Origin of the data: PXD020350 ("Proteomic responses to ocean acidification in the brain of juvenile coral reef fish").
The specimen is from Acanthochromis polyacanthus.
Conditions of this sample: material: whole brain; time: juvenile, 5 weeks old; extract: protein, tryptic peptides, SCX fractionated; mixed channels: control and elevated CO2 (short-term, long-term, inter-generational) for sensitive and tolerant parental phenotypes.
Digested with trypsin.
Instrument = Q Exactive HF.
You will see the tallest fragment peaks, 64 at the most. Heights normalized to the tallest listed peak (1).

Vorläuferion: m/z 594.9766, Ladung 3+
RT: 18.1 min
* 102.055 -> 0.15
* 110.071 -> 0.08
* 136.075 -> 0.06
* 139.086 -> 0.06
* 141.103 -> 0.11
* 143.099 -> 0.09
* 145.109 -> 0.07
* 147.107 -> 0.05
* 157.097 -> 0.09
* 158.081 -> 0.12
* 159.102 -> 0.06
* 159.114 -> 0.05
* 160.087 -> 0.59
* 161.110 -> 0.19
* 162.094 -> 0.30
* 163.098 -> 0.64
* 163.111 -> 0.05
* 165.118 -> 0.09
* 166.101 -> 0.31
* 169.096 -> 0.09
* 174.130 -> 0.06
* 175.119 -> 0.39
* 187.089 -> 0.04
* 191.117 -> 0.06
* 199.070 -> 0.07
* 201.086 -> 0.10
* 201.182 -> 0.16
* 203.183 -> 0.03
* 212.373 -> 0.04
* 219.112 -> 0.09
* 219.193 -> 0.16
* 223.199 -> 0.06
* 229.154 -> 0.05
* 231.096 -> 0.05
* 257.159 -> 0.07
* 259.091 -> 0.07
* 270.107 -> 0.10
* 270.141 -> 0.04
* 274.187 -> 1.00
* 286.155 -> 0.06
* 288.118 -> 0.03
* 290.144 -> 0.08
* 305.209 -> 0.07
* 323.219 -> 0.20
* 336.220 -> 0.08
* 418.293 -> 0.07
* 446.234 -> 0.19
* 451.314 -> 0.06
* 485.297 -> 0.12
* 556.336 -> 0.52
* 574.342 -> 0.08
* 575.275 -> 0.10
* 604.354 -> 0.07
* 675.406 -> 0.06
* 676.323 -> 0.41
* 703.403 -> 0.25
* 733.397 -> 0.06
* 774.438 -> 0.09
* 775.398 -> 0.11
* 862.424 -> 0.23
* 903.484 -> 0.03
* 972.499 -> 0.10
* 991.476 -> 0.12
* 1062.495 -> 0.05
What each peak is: y1+ (175.119) | y2+ (274.187) | y4+ (446.234) | y5+ (575.275) | y6+ (676.323) | y7+ (775.398) | y8+ (862.424) | y9+ (991.476) | y10+ (1062.495) | b3+ (574.342) | y2-NH3+ (257.159) | b2-H2O+ (485.297) | b3-H2O+ (556.336) | b4-H2O+ (703.403) | b5-H2O+ (774.438) | b6-H2O+ (903.484) | internal-PA-CO (141.103) | internal-PA (169.096) | internal-AF-CO (191.117) | internal-AE (201.086) | internal-AF (219.112) | internal-TE (231.096) | internal-AES-H2O (270.107) | internal-AES (288.118) | E immonium (102.055) | cleaved tag (305.209)
Peptide call: (itraq8)-TPAFAESVTEGDVR
Confidence: high, 99%
Matched intensity: 51% | Backbone bonds with an ion: 10 of 13 | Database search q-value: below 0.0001 | Observed mass: 1781.908 Da